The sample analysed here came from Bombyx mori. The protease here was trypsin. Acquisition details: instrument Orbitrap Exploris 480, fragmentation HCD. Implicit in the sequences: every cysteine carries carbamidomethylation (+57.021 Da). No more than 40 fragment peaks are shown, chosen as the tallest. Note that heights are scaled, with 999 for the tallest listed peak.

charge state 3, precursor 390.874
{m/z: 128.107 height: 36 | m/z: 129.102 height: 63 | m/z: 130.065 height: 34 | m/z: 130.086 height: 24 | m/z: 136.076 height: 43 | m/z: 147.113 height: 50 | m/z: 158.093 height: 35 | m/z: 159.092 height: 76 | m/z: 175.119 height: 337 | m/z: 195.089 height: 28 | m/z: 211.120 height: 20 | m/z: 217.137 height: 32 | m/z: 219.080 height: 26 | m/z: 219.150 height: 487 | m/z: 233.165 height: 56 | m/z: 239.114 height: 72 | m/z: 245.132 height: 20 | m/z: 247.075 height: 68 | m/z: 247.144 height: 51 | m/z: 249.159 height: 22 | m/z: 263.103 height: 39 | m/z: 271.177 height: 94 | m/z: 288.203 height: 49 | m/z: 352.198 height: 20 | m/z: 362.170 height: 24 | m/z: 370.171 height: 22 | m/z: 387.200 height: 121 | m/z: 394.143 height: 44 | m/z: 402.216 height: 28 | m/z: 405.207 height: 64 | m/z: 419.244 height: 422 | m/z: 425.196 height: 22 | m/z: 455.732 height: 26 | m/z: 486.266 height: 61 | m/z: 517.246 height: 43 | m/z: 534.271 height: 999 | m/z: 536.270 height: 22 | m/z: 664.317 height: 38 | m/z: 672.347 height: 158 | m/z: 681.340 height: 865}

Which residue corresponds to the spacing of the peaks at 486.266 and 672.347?
Here the gap is 186.081, a match for tryptophan (W) with its residue mass of 186.079.

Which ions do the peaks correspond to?
175.119,y1 +R
387.200,y3 +PD
486.266,y4 +V
672.347,y5 +W
405.207,y6++ +H
455.732,y7++ +T
158.093,y1-NH3
370.171,y3-NH3
233.165,a2
352.198,LTH internal
425.196,THW internal
159.092,Imm-W

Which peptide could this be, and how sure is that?
FLTHWVPDR
Match probability: 99%
Close rivals: none found

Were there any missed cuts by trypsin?
No missed sites.

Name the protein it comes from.
Oxidation resistance protein 1 (100271726, A0A8R2R4I4), residues 907 to 915; number of other genes with the same peptide: 1.

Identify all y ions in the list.
y1, y3, y4, y5, y6 and y7.

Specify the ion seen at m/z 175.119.
At m/z 175.119: y1, corresponding to the last residue (R), charge 1+.